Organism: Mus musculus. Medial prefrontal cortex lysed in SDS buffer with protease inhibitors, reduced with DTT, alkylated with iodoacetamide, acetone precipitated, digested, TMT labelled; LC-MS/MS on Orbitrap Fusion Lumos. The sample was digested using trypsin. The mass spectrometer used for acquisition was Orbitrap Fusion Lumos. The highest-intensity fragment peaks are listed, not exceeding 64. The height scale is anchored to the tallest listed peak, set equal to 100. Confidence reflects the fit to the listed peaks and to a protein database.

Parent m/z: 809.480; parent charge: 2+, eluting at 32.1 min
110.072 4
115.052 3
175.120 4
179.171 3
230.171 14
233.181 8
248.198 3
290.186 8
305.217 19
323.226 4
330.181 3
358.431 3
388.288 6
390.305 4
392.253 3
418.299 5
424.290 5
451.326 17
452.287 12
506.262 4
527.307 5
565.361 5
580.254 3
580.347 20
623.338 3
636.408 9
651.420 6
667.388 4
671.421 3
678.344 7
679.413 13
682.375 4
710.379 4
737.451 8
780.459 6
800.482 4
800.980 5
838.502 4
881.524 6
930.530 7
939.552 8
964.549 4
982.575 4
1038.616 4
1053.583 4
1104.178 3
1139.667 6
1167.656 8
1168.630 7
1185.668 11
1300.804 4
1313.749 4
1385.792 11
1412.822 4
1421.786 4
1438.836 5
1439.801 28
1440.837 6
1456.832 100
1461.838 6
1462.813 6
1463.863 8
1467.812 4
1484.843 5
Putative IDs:
1) (+304.21)-FQVTTTANK(+304.21), 0.99
Modified residues: a TMTpro tag on the N-terminus and a TMTpro tag on K9 | Chemical formula: C60[13C]14H122N14[15N]4O21 | Matched intensity: 33% | Backbone bonds with an ion: 8 of 8 | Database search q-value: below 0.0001 | Protein match: Serine/threonine-protein kinase WNK1 (Wnk1, P83741) | Location: 1941-1949 | Protein's organism: Mus musculus | Precursor neutral mass: 1616.945 Da | Residues the ladder does not order: none
Explained peaks: y1 = 451.326; y2 = 565.361; y3 = 636.408; y4 = 737.451; y5 = 838.502; y6 = 939.552; y7 = 1038.616; b1 = 452.287; b2 = 580.347; b3 = 679.413; b4 = 780.459; b5 = 881.524; b6 = 982.575; b7 = 1053.583; b8 = 1167.656; b6-H2O = 964.549; a1 = 424.290; a3 = 651.420; p-H2O^2+ = 800.482; p-NH3^2+ = 800.980; cleaved tag = 305.217